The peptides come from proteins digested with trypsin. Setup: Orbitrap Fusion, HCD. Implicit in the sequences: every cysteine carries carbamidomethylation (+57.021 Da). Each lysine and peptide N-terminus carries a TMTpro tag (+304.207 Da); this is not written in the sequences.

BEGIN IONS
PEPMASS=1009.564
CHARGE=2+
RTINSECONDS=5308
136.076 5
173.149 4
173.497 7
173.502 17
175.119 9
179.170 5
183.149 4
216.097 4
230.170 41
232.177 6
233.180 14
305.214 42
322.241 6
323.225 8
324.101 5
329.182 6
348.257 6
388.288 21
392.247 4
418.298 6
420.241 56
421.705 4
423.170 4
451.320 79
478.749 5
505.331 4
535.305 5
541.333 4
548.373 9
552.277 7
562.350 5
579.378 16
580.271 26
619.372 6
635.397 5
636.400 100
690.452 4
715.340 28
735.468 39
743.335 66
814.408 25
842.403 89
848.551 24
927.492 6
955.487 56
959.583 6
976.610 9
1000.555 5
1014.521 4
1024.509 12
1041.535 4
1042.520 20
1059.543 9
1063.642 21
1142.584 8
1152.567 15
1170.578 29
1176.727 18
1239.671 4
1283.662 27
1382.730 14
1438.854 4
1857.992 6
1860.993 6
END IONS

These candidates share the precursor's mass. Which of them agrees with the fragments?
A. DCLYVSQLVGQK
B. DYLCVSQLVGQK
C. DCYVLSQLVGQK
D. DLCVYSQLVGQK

C, which is DCYVLSQLVGQK.

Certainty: 0.99
Fragment matches:
636.400 y3
842.403 b4
451.320 y1
743.335 b3
955.487 b5
420.241 b1
305.214 tag ion
735.468 y4
1170.578 b7
715.340 a3
1283.662 b8
580.271 b2
814.408 a4
848.551 y5
1063.642 y7
1042.520 b6
1176.727 y8
579.378 y2
1152.567 b7-H2O
1382.730 b9
1024.509 b6-H2O
976.610 y6
1142.584 a7
552.277 a2
959.583 y6-NH3
329.182 LSQ internal
927.492 a5
619.372 y3-NH3
324.101 CY internal
136.076 Imm-Y
562.350 y2-NH3
1000.555 prec-H2O(2+)
423.170 CYV internal
392.247 a1
1438.854 y10
1014.521 a6
216.097 SQ internal